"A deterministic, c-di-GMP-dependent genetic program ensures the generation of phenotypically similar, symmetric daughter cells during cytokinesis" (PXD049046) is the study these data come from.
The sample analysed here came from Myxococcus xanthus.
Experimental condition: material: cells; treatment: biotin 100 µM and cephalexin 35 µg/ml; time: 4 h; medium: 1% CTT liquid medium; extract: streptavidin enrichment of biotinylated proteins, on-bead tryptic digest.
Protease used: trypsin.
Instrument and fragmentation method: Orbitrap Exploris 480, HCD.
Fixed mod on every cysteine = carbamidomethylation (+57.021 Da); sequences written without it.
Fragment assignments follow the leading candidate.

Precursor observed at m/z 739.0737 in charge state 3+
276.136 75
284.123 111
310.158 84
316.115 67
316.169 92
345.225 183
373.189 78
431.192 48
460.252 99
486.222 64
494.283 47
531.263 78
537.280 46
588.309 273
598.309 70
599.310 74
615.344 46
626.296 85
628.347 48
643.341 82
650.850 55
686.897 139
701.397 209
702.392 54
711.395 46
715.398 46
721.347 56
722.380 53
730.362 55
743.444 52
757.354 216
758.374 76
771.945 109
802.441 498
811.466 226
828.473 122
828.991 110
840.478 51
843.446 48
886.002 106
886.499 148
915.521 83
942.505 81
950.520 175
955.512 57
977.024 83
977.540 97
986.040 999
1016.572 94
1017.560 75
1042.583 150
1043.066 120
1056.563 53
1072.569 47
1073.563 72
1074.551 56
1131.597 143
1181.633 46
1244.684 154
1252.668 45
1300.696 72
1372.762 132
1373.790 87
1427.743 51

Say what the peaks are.
345.225	y3
460.252	y4
588.309	y5
701.397	y6
802.441	y7
915.521	y8
1016.572	y9
1131.597	y10
1244.684	y11
1372.762	y12
686.897	y12^2
743.444	y13^2
771.945	y14^2
886.002	y16^2
950.520	y17^2
986.040	y18^2
1042.583	y19^2
316.169	b3
1300.696	b12
650.850	b12^2
977.024	y18-H2O^2
977.540	y18-NH3^2
1181.633	b11-H2O
316.115	internal AED
886.499	y16^2 13C

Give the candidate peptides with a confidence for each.
MIAEDLGIKLDTITLQDLGR
Match confidence: very high, 99%
Close rivals: -

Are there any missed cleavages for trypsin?
Missed after K9; count 1.